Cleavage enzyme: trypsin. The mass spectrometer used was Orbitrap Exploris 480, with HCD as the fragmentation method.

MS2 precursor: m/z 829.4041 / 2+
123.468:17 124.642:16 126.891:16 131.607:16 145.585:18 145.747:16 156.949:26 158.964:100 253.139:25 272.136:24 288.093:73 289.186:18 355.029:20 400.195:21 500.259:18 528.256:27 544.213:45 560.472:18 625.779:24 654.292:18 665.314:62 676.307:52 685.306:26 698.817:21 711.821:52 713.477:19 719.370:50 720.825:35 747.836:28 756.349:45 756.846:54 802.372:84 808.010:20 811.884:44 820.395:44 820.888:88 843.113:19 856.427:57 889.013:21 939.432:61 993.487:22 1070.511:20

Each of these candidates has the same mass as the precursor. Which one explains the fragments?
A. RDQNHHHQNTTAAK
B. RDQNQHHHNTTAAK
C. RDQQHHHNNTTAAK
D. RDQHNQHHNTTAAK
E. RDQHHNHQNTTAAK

C fits best. b and y ions that find a matching peak: 6 for A, 6 for B, 13 for C, 6 for D and 6 for E.

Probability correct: 0.90
Assigned peaks:
y3 289.19
y7 719.37
y8 856.43
y9 993.49
b2 272.14
b3 400.20
b4 528.26
b5 665.31
b6 802.37
b7 939.43
b11^2 685.31
b12^2 720.83
b13^2 756.35
b10-H2O^2 625.78
b11-H2O^2 676.31
b12-H2O^2 711.82
b13-NH3^2 747.84
a4 500.26
prec-H2O^2 820.40
prec-NH3^2 820.89
b13^2 13C 756.85